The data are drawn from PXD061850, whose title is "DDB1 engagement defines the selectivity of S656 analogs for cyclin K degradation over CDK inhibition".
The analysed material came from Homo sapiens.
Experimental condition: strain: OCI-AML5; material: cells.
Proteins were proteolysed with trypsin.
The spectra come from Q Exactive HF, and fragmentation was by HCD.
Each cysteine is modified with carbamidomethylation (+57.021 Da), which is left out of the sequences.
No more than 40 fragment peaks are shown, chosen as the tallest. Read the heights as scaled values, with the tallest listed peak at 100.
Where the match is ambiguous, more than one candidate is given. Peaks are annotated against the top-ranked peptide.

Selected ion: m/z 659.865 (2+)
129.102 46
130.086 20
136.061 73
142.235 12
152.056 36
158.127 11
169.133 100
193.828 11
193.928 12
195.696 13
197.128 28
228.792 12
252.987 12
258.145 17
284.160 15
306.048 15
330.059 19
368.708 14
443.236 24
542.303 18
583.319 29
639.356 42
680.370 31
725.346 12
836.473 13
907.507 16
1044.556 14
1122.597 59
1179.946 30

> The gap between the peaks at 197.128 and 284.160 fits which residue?
The match is serine (S): gap 87.032, residue mass 87.032.

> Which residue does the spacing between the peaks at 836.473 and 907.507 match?
Gap of 71.034 observed, consistent with residue mass 71.037 for alanine (A).

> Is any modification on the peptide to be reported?
No, none.

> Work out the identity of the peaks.
583.319 → y5
680.370 → y6 +P
836.473 → y7 +R
907.507 → y8 +A
1122.597 → y10 +SQ
197.128 → b2 +PV
284.160 → b3 +S
639.356 → b6 +QAR
368.708 → b7++ +P
1044.556 → b10 +PPN
129.102 → y1-H2O
130.086 → y1-NH3
258.145 → y2-NH3
169.133 → a2
443.236 → SQAR internal

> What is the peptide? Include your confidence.
PVSQARPPPNQK [99%]

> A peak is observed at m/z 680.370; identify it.
At m/z 680.370 the ion is y6, which denotes the last 6 residues (PPPNQK), charge 1+.